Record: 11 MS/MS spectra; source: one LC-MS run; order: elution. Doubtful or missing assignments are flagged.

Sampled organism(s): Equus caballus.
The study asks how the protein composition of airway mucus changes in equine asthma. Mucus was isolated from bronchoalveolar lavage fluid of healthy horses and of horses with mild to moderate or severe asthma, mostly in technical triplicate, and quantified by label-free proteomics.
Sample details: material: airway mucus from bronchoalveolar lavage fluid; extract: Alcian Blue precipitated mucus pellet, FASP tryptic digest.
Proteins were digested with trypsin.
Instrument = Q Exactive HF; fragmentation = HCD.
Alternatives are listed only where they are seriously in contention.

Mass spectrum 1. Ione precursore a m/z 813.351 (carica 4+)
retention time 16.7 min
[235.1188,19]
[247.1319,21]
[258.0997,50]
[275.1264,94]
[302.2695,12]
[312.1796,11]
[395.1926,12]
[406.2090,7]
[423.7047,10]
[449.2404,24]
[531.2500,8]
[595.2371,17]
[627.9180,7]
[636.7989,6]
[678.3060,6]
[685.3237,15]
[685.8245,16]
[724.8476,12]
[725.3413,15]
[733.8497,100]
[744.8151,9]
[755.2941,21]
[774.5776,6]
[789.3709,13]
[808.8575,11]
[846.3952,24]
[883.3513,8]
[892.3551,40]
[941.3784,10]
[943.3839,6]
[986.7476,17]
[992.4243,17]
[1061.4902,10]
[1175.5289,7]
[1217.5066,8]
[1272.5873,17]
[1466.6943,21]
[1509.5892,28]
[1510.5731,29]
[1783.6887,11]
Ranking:
* HHPHGHDFHDHGPC(cam)DPPPNSQGPQDHHR with an M+1 precursor (0.90)
Organism: Equus caballus; Observed mass: 3249.375 Da (M+1 peak)
Peak labels:
[235.1188,19] (int. HP)
[247.1319,21] (a2)
[258.0997,50] (n/a)
[275.1264,94] (b2)
[302.2695,12] (n/a)
[312.1796,11] (y2)
[395.1926,12] (y6^2+)
[406.2090,7] (int. PPPN)
[423.7047,10] (y7^2+)
[449.2404,24] (y3)
[531.2500,8] (y9^2+)
[595.2371,17] (b15^3+)
[627.9180,7] (n/a)
[636.7989,6] (y11^2+)
[678.3060,6] (y18^3+)
[685.3237,15] (y12^2+)
[685.8245,16] (y12^2+ 13C)
[724.8476,12] (y13-H2O^2+)
[725.3413,15] (y13-NH3^2+)
[733.8497,100] (y13^2+)
[744.8151,9] (n/a)
[755.2941,21] (n/a)
[774.5776,6] (n/a)
[789.3709,13] (y6)
[808.8575,11] (n/a)
[846.3952,24] (y7)
[883.3513,8] (b15-H2O^2+)
[892.3551,40] (b15^2+)
[941.3784,10] (n/a)
[943.3839,6] (n/a)
[986.7476,17] (n/a)
[992.4243,17] (y26^3+)
[1061.4902,10] (y9)
[1175.5289,7] (y10)
[1217.5066,8] (b10)
[1272.5873,17] (y11)
[1466.6943,21] (y13)
[1509.5892,28] (n/a)
[1510.5731,29] (n/a)
[1783.6887,11] (b15)

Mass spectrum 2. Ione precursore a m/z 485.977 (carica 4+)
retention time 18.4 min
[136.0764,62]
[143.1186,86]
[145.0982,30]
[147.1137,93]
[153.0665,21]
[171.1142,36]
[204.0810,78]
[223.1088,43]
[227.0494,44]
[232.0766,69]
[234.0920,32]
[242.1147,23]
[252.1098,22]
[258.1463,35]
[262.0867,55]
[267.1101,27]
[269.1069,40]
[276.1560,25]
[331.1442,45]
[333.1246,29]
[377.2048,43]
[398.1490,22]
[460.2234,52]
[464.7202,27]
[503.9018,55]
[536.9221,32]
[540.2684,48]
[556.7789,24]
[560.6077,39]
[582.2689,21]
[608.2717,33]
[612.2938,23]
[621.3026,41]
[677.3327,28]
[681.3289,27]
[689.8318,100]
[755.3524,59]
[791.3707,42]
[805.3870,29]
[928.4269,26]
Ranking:
* TC(cam)AVMHEALHNHYTEK (0.99)
Observed mass: 1939.879 Da
Peak labels:
[136.0764,62] (immonium Y)
[143.1186,86] (int. AV-CO)
[145.0982,30] (n/a)
[147.1137,93] (y1)
[153.0665,21] (n/a)
[171.1142,36] (int. AV)
[204.0810,78] (int. C(cam)A-CO)
[223.1088,43] (n/a)
[227.0494,44] (n/a)
[232.0766,69] (int. C(cam)A)
[234.0920,32] (a2)
[242.1147,23] (n/a)
[252.1098,22] (int. HN)
[258.1463,35] (y2-H2O)
[262.0867,55] (b2)
[267.1101,27] (int. HE)
[269.1069,40] (int. MH)
[276.1560,25] (y2)
[331.1442,45] (int. C(cam)AV)
[333.1246,29] (b3)
[377.2048,43] (y3)
[398.1490,22] (int. MHE)
[460.2234,52] (y11^3+)
[464.7202,27] (y7^2+)
[503.9018,55] (y12^3+)
[536.9221,32] (y13^3+)
[540.2684,48] (y4)
[556.7789,24] (y9^2+)
[560.6077,39] (y14^3+)
[582.2689,21] (n/a)
[608.2717,33] (n/a)
[612.2938,23] (y10-H2O^2+)
[621.3026,41] (y10^2+)
[677.3327,28] (y5)
[681.3289,27] (n/a)
[689.8318,100] (y11^2+)
[755.3524,59] (y12^2+)
[791.3707,42] (y6)
[805.3870,29] (n/a)
[928.4269,26] (y7)

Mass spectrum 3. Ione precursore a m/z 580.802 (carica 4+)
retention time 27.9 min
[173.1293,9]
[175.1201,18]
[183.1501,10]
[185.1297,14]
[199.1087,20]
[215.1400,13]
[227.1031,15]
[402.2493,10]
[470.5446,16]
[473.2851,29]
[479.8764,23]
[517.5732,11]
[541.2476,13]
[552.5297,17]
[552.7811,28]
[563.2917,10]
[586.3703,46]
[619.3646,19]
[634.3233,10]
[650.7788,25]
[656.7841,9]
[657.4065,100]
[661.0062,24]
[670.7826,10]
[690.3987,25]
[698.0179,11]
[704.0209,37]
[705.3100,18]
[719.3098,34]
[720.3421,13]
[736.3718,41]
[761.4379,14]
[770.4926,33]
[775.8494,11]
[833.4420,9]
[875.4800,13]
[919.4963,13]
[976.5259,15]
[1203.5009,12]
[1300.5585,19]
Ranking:
* LPESERLPC(cam)SEN(deam)HLALALNR (0.70)
Observed mass: 2319.179 Da
Peak labels:
[173.1293,9] (n/a)
[175.1201,18] (y1)
[183.1501,10] (a2)
[185.1297,14] (int. LA)
[199.1087,20] (int. PE-CO)
[215.1400,13] (n/a)
[227.1031,15] (int. PE)
[402.2493,10] (y3)
[470.5446,16] (n/a)
[473.2851,29] (y4)
[479.8764,23] (n/a)
[517.5732,11] (b13^3+)
[541.2476,13] (n/a)
[552.5297,17] (y19^4+)
[552.7811,28] (y19^4+ 13C)
[563.2917,10] (n/a)
[586.3703,46] (y5)
[619.3646,19] (n/a)
[634.3233,10] (n/a)
[650.7788,25] (n/a)
[656.7841,9] (n/a)
[657.4065,100] (y6)
[661.0062,24] (y17^3+)
[670.7826,10] (n/a)
[690.3987,25] (n/a)
[698.0179,11] (n/a)
[704.0209,37] (y18^3+)
[705.3100,18] (n/a)
[719.3098,34] (n/a)
[720.3421,13] (n/a)
[736.3718,41] (y19^3+)
[761.4379,14] (n/a)
[770.4926,33] (y7)
[775.8494,11] (b13^2+)
[833.4420,9] (n/a)
[875.4800,13] (n/a)
[919.4963,13] (n/a)
[976.5259,15] (n/a)
[1203.5009,12] (n/a)
[1300.5585,19] (n/a)

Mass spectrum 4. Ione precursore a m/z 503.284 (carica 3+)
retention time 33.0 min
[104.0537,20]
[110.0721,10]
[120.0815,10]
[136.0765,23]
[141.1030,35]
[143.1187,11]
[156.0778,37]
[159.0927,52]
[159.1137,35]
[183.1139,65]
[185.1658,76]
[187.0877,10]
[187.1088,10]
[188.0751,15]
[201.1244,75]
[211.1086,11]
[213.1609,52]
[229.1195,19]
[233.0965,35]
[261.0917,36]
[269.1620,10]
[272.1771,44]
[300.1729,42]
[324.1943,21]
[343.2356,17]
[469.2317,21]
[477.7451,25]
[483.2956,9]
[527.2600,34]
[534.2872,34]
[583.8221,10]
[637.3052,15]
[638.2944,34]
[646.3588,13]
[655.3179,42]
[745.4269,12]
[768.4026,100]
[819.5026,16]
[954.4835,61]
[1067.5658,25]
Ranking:
* EVLVLWLQGHEK(cam) (0.65)
* EVLVLWLQGH(cam)EK (0.10)
Observed mass: 1506.830 Da
Peak labels, assuming the first:
[104.0537,20] (n/a)
[110.0721,10] (immonium H)
[120.0815,10] (n/a)
[136.0765,23] (n/a)
[141.1030,35] (n/a)
[143.1187,11] (n/a)
[156.0778,37] (n/a)
[159.0927,52] (immonium W)
[159.1137,35] (n/a)
[183.1139,65] (n/a)
[185.1658,76] (int. VL-CO)
[187.0877,10] (n/a)
[187.1088,10] (y1-NH3)
[188.0751,15] (n/a)
[201.1244,75] (a2)
[211.1086,11] (b2-H2O)
[213.1609,52] (int. VL)
[229.1195,19] (b2)
[233.0965,35] (n/a)
[261.0917,36] (n/a)
[269.1620,10] (n/a)
[272.1771,44] (int. LW-CO)
[300.1729,42] (int. LW)
[324.1943,21] (b3-H2O)
[343.2356,17] (n/a)
[469.2317,21] (y7-NH3^2+)
[477.7451,25] (y7^2+)
[483.2956,9] (n/a)
[527.2600,34] (y4)
[534.2872,34] (y8^2+)
[583.8221,10] (y9^2+)
[637.3052,15] (y5-H2O)
[638.2944,34] (y5-NH3)
[646.3588,13] (n/a)
[655.3179,42] (y5)
[745.4269,12] (n/a)
[768.4026,100] (y6)
[819.5026,16] (n/a)
[954.4835,61] (y7)
[1067.5658,25] (y8)

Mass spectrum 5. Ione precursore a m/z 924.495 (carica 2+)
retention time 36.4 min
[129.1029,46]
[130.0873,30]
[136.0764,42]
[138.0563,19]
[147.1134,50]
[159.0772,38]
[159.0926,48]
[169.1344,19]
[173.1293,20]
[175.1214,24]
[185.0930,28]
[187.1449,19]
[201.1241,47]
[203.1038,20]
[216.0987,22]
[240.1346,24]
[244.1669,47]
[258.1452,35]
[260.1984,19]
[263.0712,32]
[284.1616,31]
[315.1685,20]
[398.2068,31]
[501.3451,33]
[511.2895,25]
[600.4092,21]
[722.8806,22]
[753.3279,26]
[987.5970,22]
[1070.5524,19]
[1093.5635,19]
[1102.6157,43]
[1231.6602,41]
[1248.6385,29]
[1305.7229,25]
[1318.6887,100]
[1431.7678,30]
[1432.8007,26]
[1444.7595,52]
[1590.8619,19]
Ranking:
* SAVGTLSEDSSNVVQLIK with an M+1 precursor (0.99)
Organism: Equus caballus; Observed mass: 1846.975 Da (M+1 peak)
Peak labels:
[129.1029,46] (y1-H2O)
[130.0873,30] (y1-NH3)
[136.0764,42] (n/a)
[138.0563,19] (n/a)
[147.1134,50] (y1)
[159.0772,38] (b2)
[159.0926,48] (n/a)
[169.1344,19] (n/a)
[173.1293,20] (int. LS-CO)
[175.1214,24] (n/a)
[185.0930,28] (n/a)
[187.1449,19] (n/a)
[201.1241,47] (int. LS)
[203.1038,20] (n/a)
[216.0987,22] (n/a)
[240.1346,24] (b3-H2O)
[244.1669,47] (n/a)
[258.1452,35] (b3)
[260.1984,19] (y2)
[263.0712,32] (n/a)
[284.1616,31] (n/a)
[315.1685,20] (b4)
[398.2068,31] (b5-H2O)
[501.3451,33] (y4)
[511.2895,25] (b6-H2O)
[600.4092,21] (y5)
[722.8806,22] (n/a)
[753.3279,26] (n/a)
[987.5970,22] (y9)
[1070.5524,19] (n/a)
[1093.5635,19] (n/a)
[1102.6157,43] (y10)
[1231.6602,41] (y11)
[1248.6385,29] (n/a)
[1305.7229,25] (n/a)
[1318.6887,100] (y12)
[1431.7678,30] (y13)
[1432.8007,26] (n/a)
[1444.7595,52] (n/a)
[1590.8619,19] (n/a)

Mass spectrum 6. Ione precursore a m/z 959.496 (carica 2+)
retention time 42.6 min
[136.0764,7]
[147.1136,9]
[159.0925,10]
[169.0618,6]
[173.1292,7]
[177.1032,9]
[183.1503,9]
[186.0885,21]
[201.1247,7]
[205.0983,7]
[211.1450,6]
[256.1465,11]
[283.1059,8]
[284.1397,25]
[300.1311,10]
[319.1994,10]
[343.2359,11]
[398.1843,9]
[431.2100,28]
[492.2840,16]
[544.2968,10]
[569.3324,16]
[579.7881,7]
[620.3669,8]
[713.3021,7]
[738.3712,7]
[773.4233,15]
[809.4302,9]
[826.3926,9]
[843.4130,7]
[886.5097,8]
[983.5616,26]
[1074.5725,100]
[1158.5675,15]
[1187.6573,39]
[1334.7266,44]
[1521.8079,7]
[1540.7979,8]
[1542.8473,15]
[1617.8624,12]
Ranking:
* GQNPWFLPDEITTVATK with an M+1 precursor (0.99)
Organism: Equus caballus; Observed mass: 1916.977 Da (M+1 peak)
Peak labels:
[136.0764,7] (n/a)
[147.1136,9] (y1)
[159.0925,10] (immonium W)
[169.0618,6] (b2-NH3)
[173.1292,7] (int. TV-CO)
[177.1032,9] (n/a)
[183.1503,9] (int. LP-CO)
[186.0885,21] (b2)
[201.1247,7] (int. TV)
[205.0983,7] (n/a)
[211.1450,6] (int. LP)
[256.1465,11] (int. PW-CO)
[283.1059,8] (b3-NH3)
[284.1397,25] (int. PW)
[300.1311,10] (b3)
[319.1994,10] (y3)
[343.2359,11] (n/a)
[398.1843,9] (int. NPW)
[431.2100,28] (int. PWF)
[492.2840,16] (n/a)
[544.2968,10] (int. PWFL)
[569.3324,16] (n/a)
[579.7881,7] (n/a)
[620.3669,8] (y6)
[713.3021,7] (b6-NH3)
[738.3712,7] (n/a)
[773.4233,15] (n/a)
[809.4302,9] (y14^2+)
[826.3926,9] (b7-NH3)
[843.4130,7] (b7)
[886.5097,8] (n/a)
[983.5616,26] (n/a)
[1074.5725,100] (y10)
[1158.5675,15] (n/a)
[1187.6573,39] (y11)
[1334.7266,44] (y12)
[1521.8079,7] (n/a)
[1540.7979,8] (n/a)
[1542.8473,15] (n/a)
[1617.8624,12] (y14)

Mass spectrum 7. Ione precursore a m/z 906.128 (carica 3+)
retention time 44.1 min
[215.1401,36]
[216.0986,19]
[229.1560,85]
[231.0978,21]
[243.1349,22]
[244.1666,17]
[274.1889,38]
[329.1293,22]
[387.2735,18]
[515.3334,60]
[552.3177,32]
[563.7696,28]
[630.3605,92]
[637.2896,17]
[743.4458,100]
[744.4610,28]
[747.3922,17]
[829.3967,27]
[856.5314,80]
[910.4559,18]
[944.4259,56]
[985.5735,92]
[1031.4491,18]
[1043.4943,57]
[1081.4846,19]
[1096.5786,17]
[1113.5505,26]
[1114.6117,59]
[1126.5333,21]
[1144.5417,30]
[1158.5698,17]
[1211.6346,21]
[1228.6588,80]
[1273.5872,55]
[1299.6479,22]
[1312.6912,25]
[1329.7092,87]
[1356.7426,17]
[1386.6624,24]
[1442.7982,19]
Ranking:
* LEDKDDLDVTELTNEELLDQLVR with an M+1 precursor (0.99)
Organism: Equus caballus; Observed mass: 2715.362 Da (M+1 peak)
Peak labels:
[215.1401,36] (a2)
[216.0986,19] (int. TN)
[229.1560,85] (n/a)
[231.0978,21] (int. TE)
[243.1349,22] (b2)
[244.1666,17] (n/a)
[274.1889,38] (y2)
[329.1293,22] (n/a)
[387.2735,18] (y3)
[515.3334,60] (y4)
[552.3177,32] (n/a)
[563.7696,28] (b10-H2O^2+)
[630.3605,92] (y5)
[637.2896,17] (n/a)
[743.4458,100] (y6)
[744.4610,28] (n/a)
[747.3922,17] (n/a)
[829.3967,27] (b7)
[856.5314,80] (y7)
[910.4559,18] (n/a)
[944.4259,56] (b8)
[985.5735,92] (y8)
[1031.4491,18] (n/a)
[1043.4943,57] (b9)
[1081.4846,19] (n/a)
[1096.5786,17] (n/a)
[1113.5505,26] (n/a)
[1114.6117,59] (y9)
[1126.5333,21] (b10-H2O)
[1144.5417,30] (b10)
[1158.5698,17] (n/a)
[1211.6346,21] (y10-NH3)
[1228.6588,80] (y10)
[1273.5872,55] (b11)
[1299.6479,22] (n/a)
[1312.6912,25] (y11-NH3)
[1329.7092,87] (y11)
[1356.7426,17] (n/a)
[1386.6624,24] (b12)
[1442.7982,19] (y12)

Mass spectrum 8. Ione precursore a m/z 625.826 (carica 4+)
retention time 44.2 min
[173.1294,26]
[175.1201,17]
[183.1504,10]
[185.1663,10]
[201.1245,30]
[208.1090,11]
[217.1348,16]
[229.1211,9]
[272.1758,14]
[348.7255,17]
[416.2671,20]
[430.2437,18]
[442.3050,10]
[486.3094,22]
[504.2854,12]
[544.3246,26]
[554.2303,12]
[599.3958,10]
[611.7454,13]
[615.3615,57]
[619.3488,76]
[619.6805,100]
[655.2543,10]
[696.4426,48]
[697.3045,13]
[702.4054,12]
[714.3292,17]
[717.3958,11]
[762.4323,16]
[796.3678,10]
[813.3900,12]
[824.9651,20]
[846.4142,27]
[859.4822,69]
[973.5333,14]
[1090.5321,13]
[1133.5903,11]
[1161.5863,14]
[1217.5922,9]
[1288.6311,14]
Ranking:
* VSNGAGPMVVSLVADENPFAQGALR with an M+1 precursor (0.90)
Organism: Equus caballus; Observed mass: 2499.275 Da (M+1 peak)
Peak labels:
[173.1294,26] (n/a)
[175.1201,17] (y1)
[183.1504,10] (n/a)
[185.1663,10] (n/a)
[201.1245,30] (n/a)
[208.1090,11] (n/a)
[217.1348,16] (n/a)
[229.1211,9] (n/a)
[272.1758,14] (n/a)
[348.7255,17] (n/a)
[416.2671,20] (y4)
[430.2437,18] (y8^2+)
[442.3050,10] (n/a)
[486.3094,22] (n/a)
[504.2854,12] (n/a)
[544.3246,26] (y5)
[554.2303,12] (n/a)
[599.3958,10] (n/a)
[611.7454,13] (n/a)
[615.3615,57] (y6)
[619.3488,76] (n/a)
[619.6805,100] (n/a)
[655.2543,10] (n/a)
[696.4426,48] (n/a)
[697.3045,13] (b8-NH3)
[702.4054,12] (n/a)
[714.3292,17] (b8)
[717.3958,11] (n/a)
[762.4323,16] (y7)
[796.3678,10] (b9-NH3)
[813.3900,12] (b9)
[824.9651,20] (n/a)
[846.4142,27] (n/a)
[859.4822,69] (y8)
[973.5333,14] (y9)
[1090.5321,13] (n/a)
[1133.5903,11] (n/a)
[1161.5863,14] (n/a)
[1217.5922,9] (y11)
[1288.6311,14] (y12)

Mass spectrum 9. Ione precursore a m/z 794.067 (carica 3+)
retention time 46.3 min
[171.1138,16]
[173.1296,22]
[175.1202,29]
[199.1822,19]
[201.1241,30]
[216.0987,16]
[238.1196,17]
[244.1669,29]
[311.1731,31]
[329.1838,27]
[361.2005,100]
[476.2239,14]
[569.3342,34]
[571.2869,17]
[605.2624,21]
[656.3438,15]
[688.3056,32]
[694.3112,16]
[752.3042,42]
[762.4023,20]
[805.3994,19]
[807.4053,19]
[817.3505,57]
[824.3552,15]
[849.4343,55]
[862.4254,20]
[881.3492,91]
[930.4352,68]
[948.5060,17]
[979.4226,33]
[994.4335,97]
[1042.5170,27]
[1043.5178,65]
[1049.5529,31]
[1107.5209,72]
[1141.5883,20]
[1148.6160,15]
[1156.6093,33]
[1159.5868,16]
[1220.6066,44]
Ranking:
* ISQLTMMGPTVLLIEM(ox)EDWR with an M+1 precursor (0.99)
Organism: Equus caballus; Observed mass: 2379.179 Da (M+1 peak)
Peak labels:
[171.1138,16] (n/a)
[173.1296,22] (a2)
[175.1202,29] (y1)
[199.1822,19] (n/a)
[201.1241,30] (b2)
[216.0987,16] (int. SQ)
[238.1196,17] (n/a)
[244.1669,29] (n/a)
[311.1731,31] (b3-H2O)
[329.1838,27] (b3)
[361.2005,100] (y2)
[476.2239,14] (y3)
[569.3342,34] (n/a)
[571.2869,17] (n/a)
[605.2624,21] (n/a)
[656.3438,15] (b6-H2O)
[688.3056,32] (y5-CH4SO)
[694.3112,16] (n/a)
[752.3042,42] (y5)
[762.4023,20] (n/a)
[805.3994,19] (b7)
[807.4053,19] (n/a)
[817.3505,57] (y6-CH4SO)
[824.3552,15] (n/a)
[849.4343,55] (n/a)
[862.4254,20] (b8)
[881.3492,91] (y6)
[930.4352,68] (y7-CH4SO)
[948.5060,17] (n/a)
[979.4226,33] (n/a)
[994.4335,97] (y7)
[1042.5170,27] (b10-H2O)
[1043.5178,65] (y8-CH4SO)
[1049.5529,31] (n/a)
[1107.5209,72] (y8)
[1141.5883,20] (b11-H2O)
[1148.6160,15] (n/a)
[1156.6093,33] (y9-CH4SO)
[1159.5868,16] (b11)
[1220.6066,44] (y9)

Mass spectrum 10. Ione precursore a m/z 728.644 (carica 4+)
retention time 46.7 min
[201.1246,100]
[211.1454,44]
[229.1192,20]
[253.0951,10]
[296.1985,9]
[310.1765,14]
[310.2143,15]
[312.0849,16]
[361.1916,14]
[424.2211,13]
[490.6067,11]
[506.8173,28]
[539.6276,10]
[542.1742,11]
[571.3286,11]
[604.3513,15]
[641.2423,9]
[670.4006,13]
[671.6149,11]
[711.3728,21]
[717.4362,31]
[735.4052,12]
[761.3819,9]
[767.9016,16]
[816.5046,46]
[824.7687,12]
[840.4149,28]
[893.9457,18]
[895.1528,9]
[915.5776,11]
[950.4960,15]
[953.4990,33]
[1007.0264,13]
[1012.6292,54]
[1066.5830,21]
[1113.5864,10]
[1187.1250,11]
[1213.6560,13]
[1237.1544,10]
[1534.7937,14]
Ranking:
* DLPIVFNVLIHDPSHFLIESSINYK with an M+1 precursor (0.98)
Organism: Equus caballus; Observed mass: 2910.547 Da (M+1 peak)
Peak labels:
[201.1246,100] (a2)
[211.1454,44] (int. LP)
[229.1192,20] (b2)
[253.0951,10] (int. HD)
[296.1985,9] (n/a)
[310.1765,14] (y2)
[310.2143,15] (int. PIV)
[312.0849,16] (n/a)
[361.1916,14] (int. VFN)
[424.2211,13] (y3)
[490.6067,11] (n/a)
[506.8173,28] (n/a)
[539.6276,10] (n/a)
[542.1742,11] (n/a)
[571.3286,11] (int. PIVFN)
[604.3513,15] (n/a)
[641.2423,9] (n/a)
[670.4006,13] (n/a)
[671.6149,11] (n/a)
[711.3728,21] (y6)
[717.4362,31] (n/a)
[735.4052,12] (n/a)
[761.3819,9] (n/a)
[767.9016,16] (y13^2+)
[816.5046,46] (n/a)
[824.7687,12] (y21^3+)
[840.4149,28] (y7)
[893.9457,18] (y15^2+)
[895.1528,9] (n/a)
[915.5776,11] (n/a)
[950.4960,15] (y16^2+)
[953.4990,33] (y8)
[1007.0264,13] (y17^2+)
[1012.6292,54] (n/a)
[1066.5830,21] (y9)
[1113.5864,10] (y19^2+)
[1187.1250,11] (y20^2+)
[1213.6560,13] (y10)
[1237.1544,10] (n/a)
[1534.7937,14] (y13)

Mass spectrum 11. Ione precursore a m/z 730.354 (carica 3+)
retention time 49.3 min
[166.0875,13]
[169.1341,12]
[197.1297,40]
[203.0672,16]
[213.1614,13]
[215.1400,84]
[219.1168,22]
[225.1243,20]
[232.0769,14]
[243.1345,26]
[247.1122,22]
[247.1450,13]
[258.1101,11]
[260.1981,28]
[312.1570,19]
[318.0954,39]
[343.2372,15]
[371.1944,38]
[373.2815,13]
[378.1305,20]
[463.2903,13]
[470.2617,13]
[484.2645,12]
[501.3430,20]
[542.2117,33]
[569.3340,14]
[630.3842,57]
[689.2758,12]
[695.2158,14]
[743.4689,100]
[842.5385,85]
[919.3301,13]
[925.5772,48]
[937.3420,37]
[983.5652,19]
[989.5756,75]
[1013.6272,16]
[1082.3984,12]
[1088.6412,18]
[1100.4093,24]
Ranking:
* ELSDDFDDYVM(ox)VIEQIIK with an M+1 precursor (0.99)
Organism: Equus caballus; Observed mass: 2188.040 Da (M+1 peak)
Peak labels:
[166.0875,13] (n/a)
[169.1341,12] (n/a)
[197.1297,40] (n/a)
[203.0672,16] (int. SD)
[213.1614,13] (int. VI)
[215.1400,84] (a2)
[219.1168,22] (int. VM(ox)-CO)
[225.1243,20] (b2-H2O)
[232.0769,14] (n/a)
[243.1345,26] (b2)
[247.1122,22] (int. VM(ox))
[247.1450,13] (n/a)
[258.1101,11] (int. EQ)
[260.1981,28] (y2)
[312.1570,19] (b3-H2O)
[318.0954,39] (int. SDD)
[343.2372,15] (n/a)
[371.1944,38] (int. IEQ)
[373.2815,13] (y3)
[378.1305,20] (int. DDF)
[463.2903,13] (n/a)
[470.2617,13] (int. VIEQ)
[484.2645,12] (n/a)
[501.3430,20] (y4)
[542.2117,33] (b5-H2O)
[569.3340,14] (n/a)
[630.3842,57] (y5)
[689.2758,12] (b6-H2O)
[695.2158,14] (n/a)
[743.4689,100] (y6)
[842.5385,85] (y7)
[919.3301,13] (b8-H2O)
[925.5772,48] (y8-CH4SO)
[937.3420,37] (b8)
[983.5652,19] (n/a)
[989.5756,75] (y8)
[1013.6272,16] (n/a)
[1082.3984,12] (b9-H2O)
[1088.6412,18] (y9)
[1100.4093,24] (b9)